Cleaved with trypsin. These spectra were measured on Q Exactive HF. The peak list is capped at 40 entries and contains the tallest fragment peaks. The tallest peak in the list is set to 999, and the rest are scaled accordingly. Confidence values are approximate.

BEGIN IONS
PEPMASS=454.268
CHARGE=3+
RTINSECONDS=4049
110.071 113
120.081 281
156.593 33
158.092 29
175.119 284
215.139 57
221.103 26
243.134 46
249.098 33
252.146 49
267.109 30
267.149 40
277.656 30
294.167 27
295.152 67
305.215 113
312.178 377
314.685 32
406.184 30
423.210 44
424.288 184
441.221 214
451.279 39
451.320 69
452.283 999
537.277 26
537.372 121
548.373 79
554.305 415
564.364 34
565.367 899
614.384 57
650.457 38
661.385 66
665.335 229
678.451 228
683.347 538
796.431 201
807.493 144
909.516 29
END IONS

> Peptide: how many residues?
It has 8 residues.

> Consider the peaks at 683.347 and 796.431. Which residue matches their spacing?
Subtraction gives 113.084, which matches the residue mass of leucine or isoleucine (L/I) (113.084).

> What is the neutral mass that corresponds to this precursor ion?
First m/z − 1.00728, then × 3: 1359.782 Da.

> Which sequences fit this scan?
(tmtpro)-FLLELEHR, 99%

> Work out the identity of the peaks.
m/z 110.071: Imm-H
m/z 120.081: Imm-F
m/z 156.593: y2^2
m/z 158.092: y1-NH3
m/z 175.119: y1
m/z 215.139: LE-CO internal
m/z 243.134: LE internal
m/z 249.098: EH-H2O internal
m/z 267.109: EH internal
m/z 277.656: y4^2
m/z 294.167: y2-H2O
m/z 295.152: y2-NH3
m/z 305.215: tag ion
m/z 312.178: y2
m/z 423.210: y3-H2O
m/z 424.288: a1
m/z 441.221: y3
m/z 452.283: b1
m/z 537.277: y4-NH3
m/z 537.372: a2
m/z 554.305: y4
m/z 565.367: b2
m/z 650.457: a3
m/z 665.335: y5-H2O
m/z 678.451: b3
m/z 683.347: y5
m/z 796.431: y6
m/z 807.493: b4
m/z 909.516: y7

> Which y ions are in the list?
y1, y2, y3, y4, y5, y6 and y7.

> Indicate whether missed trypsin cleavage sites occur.
No, none.